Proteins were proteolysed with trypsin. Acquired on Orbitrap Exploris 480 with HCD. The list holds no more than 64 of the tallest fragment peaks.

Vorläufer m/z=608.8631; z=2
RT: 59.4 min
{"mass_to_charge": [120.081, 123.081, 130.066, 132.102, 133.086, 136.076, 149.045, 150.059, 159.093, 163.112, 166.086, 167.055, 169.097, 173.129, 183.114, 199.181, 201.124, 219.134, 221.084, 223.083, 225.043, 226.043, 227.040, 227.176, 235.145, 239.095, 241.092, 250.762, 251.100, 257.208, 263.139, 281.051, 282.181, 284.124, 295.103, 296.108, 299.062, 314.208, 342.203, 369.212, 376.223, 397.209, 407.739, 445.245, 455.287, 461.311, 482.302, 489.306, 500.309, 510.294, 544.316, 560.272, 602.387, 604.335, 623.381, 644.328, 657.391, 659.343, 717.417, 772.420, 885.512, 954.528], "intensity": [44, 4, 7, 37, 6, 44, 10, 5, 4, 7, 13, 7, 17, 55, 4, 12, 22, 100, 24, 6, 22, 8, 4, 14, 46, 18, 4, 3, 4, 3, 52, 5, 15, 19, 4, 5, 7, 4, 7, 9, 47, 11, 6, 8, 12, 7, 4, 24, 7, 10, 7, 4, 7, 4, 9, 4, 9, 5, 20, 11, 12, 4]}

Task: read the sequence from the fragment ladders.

Given a precursor m/z of 608.8631 and a charge of 2+, the neutral mass equals 1215.712 Da.

y fragments, read from the C-terminus, starting with one water and one proton (19.018):
y1 132.102: +113.084 = L/I
y2 219.134: +87.032 = S
y 500.309: +281.175 = a gap, left open
Remaining mass between the last y ion and MH+: 716.41 = a gap, left open

From the N-terminus, the b series, with one proton (1.007) as its origin:
b2 263.139: +262.132 = possibly V + Y
b3 376.223: +113.084 = L/I
b4 489.306: +113.083 = L/I
b5 602.387: +113.081 = L/I
b6 717.417: +115.030 = D
b8 885.512: +168.095 = possibly A + P
Mass difference, last b ion to MH+ minus H2O: 313.20 = a gap, left open

Across the two ladders, b 885.512 to the complement of y 219.134: 113.08 = L/I

These steps get as far as {262.132}LLLD{168.095}LSL, leaving the gaps open. Mass does not tell L from I, so L stands for either.

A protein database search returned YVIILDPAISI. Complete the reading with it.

YV accounts for the 262.132 gap (calc. 262.132).
PA accounts for the 168.095 gap (calc. 168.090).
Its calculated mass is 1215.711 Da, and the precursor gives 1215.712.

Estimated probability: 0.99
Peak annotations: 132.102 y1; 219.134 y2; 500.309 y5; 263.139 b2; 376.223 b3; 489.306 b4; 602.387 b5; 717.417 b6; 885.512 b8; 201.124 y2-H2O; 314.208 y3-H2O; 482.302 y5-H2O; 235.145 a2; 461.311 a4; 169.097 int. PA; 199.181 int. II-CO; 227.176 int. II; 282.181 int. PAI; 284.124 int. DPA; 342.203 int. ILD; 369.212 int. PAIS; 397.209 int. LDPA; 455.287 int. IILD; 136.076 imm. Y